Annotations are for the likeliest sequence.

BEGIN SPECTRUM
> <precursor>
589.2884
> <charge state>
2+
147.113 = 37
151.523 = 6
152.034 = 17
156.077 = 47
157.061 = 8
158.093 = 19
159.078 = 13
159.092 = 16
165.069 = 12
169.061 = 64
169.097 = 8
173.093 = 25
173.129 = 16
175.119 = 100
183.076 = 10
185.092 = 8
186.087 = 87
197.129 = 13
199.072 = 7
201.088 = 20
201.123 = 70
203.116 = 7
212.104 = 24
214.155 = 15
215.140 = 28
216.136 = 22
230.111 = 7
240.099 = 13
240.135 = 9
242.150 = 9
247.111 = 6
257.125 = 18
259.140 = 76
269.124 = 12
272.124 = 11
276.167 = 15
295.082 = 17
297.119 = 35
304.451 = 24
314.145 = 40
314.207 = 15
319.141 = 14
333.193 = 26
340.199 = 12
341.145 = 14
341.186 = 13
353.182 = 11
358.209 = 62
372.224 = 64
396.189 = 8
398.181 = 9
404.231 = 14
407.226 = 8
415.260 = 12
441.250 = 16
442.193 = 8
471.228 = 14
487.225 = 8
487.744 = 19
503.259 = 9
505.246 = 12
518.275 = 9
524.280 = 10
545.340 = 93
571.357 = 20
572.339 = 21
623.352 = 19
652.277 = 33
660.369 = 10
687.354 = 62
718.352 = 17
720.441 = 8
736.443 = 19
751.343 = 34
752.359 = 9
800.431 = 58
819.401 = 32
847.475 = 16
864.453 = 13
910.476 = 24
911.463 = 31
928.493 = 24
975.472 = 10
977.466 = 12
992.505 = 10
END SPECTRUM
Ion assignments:
ion	m/z
b2	186.087
b2-NH3	169.061
y6-CH4SO	687.354
y3	358.209
y7-CH4SO	800.431
b3	314.145
y1	147.113
b3-NH3	297.119
y6	751.343
y5	652.277
y8-CH4SO	928.493
a2	158.093
y3-NH3	341.186
y3-H2O	340.199
y4	505.246
y8	992.505
y8-NH3	975.472
Top candidate: GQQLVM(ox)M(ox)PNK
Match probability: 99%
Mass error: -0.7 ppm; Observed mass: 1176.562 Da; Stretches of unproven order: G1-Q2, P8-N9

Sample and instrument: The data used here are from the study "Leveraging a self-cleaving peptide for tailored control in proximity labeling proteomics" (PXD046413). The sample was obtained from Homo sapiens. Sample details: material: cells; extract: streptavidin pull-down of biotinylated proteins. Digest: trypsin. The spectra were recorded on Q Exactive HF. Multiply charged fragments may be listed at their singly charged m/z, since the data were charge-deconvoluted.